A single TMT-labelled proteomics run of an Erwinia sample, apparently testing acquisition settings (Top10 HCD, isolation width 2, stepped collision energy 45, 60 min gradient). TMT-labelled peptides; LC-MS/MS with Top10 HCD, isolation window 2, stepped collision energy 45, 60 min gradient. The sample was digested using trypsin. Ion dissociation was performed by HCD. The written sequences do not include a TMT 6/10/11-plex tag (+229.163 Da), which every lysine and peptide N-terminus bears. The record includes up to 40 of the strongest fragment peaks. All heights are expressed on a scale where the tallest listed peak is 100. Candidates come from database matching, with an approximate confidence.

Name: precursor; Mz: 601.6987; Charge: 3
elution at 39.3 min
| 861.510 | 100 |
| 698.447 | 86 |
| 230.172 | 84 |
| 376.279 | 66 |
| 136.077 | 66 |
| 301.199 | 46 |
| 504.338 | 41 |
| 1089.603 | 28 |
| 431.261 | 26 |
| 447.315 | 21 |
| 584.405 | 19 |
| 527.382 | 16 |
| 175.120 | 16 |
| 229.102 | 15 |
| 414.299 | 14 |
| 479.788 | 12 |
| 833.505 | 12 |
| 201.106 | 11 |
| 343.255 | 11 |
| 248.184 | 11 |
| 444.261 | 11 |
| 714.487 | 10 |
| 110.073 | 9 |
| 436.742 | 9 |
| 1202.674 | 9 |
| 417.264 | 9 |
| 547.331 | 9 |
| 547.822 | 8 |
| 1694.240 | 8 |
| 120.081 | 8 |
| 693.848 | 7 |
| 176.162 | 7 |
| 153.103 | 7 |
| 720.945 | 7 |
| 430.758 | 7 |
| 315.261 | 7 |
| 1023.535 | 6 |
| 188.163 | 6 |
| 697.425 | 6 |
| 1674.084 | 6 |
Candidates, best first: {"LALGNYPMLPGAK": "99%"}
Mods: only the fixed ones
Theoretical neutral mass: 1802.0530 Da
Precursor mass error: +11.8 ppm
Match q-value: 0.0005
Assignments: 376.279 [y1] | 447.315 [y2] | 504.338 [y3] | 301.199 [y4++] | 714.487 [y5] | 343.255 [b1] | 414.299 [b2] | 527.382 [b3] | 584.405 [b4] | 698.447 [b5] | 861.510 [b6] | 1089.603 [b8] | 1202.674 [b9] | 315.261 [a1] | 201.106 [internal PM-CO] | 229.102 [internal PM] | 136.077 [imm. Y] | 230.172 [tag ion]